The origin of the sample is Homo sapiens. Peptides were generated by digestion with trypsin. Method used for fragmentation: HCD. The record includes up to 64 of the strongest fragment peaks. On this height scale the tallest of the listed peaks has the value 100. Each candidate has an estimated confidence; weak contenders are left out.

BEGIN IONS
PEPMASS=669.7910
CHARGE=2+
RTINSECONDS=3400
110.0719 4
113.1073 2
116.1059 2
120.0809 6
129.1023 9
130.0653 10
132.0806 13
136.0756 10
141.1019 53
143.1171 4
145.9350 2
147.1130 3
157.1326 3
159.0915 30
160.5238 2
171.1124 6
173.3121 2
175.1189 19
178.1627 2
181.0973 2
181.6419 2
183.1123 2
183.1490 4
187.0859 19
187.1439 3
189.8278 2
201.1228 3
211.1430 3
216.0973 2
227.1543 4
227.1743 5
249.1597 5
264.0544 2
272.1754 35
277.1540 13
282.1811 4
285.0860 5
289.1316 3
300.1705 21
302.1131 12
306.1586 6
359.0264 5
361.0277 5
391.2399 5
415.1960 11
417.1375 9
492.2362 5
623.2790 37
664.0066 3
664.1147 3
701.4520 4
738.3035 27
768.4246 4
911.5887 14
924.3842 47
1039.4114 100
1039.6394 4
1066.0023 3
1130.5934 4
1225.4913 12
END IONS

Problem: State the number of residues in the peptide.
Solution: 9 amino acid residues.

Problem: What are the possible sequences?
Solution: LWDWDMWMR [99%]

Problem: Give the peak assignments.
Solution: 175.1189 (y1) | 306.1586 (y2) | 492.2362 (y3) | 623.2790 (y4) | 738.3035 (y5) | 924.3842 (y6) | 1039.4114 (y7) | 1225.4913 (y8) | 300.1705 (b2) | 415.1960 (b3) | 289.1316 (y2-NH3) | 272.1754 (a2) | 302.1131 (int. WD) | 417.1375 (int. DWD) | 159.0915 (immonium W)

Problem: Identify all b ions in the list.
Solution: b2 and b3.